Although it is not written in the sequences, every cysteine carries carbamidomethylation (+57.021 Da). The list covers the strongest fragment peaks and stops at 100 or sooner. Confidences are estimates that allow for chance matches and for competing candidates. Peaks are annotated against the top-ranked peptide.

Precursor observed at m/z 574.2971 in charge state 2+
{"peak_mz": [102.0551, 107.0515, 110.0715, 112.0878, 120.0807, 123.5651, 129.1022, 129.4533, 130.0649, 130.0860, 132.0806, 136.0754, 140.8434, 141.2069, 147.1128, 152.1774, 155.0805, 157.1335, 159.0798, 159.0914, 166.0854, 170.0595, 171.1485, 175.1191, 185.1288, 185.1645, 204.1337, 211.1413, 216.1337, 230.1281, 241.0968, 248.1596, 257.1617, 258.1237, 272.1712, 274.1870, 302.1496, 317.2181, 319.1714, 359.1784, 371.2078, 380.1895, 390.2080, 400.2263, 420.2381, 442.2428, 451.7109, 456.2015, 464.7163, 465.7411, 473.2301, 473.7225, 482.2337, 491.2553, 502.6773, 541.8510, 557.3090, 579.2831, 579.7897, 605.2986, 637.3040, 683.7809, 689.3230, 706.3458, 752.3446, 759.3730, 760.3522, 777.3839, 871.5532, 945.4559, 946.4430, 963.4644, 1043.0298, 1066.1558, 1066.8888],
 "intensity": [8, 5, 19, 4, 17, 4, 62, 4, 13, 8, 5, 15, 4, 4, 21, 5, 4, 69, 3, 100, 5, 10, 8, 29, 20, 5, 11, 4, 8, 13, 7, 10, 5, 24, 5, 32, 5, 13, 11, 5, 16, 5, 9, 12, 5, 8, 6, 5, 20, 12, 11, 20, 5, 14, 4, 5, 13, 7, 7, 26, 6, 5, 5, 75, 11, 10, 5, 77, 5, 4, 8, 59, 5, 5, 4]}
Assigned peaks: 175.1191 -> y(1) +R; 319.1714 -> y(3) +GS; 390.2080 -> y(4) +A; 491.2553 -> y(5) +T; 605.2986 -> y(6) +N; 706.3458 -> y(7) +T; 777.3839 -> y(8) +A; 963.4644 -> y(9) +W; 482.2337 -> y(9)^2; 185.1288 -> b(2) +AI; 371.2078 -> b(3) +W; 442.2428 -> b(4) +A; 689.3230 -> y(7)-NH3; 759.3730 -> y(8)-H2O; 760.3522 -> y(8)-NH3; 380.1895 -> y(8)-H2O^2; 945.4559 -> y(9)-H2O; 946.4430 -> y(9)-NH3; 473.2301 -> y(9)-H2O^2; 473.7225 -> y(9)-NH3^2; 157.1335 -> a(2); 230.1281 -> internal WA-CO; 258.1237 -> internal WA; 112.0878 -> Imm-R-NH3; 159.0914 -> Imm-W
Best match: AIWATNTAGSR (prob. 0.99)
PTMs: none | Calculated mass: 1146.5782 Da | Precursor error: +1.3 ppm | Bond coverage: 8 of 10 | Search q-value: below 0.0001 | Neutral mass: 1146.580 Da

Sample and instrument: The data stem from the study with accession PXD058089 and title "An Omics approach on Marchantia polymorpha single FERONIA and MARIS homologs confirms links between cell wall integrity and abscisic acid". Organism: Marchantia polymorpha. The sample: run type: fraction series; material: thallus with rhizoids; pooled conditions: Tak-1, Tak-2, Mpfer-1, Mpmri-1; extract: strong cation exchange fractionation; fraction: SCX fraction 8. The enzyme used for digestion was trypsin. Note that the data were acquired on Q Exactive Plus with HCD fragmentation.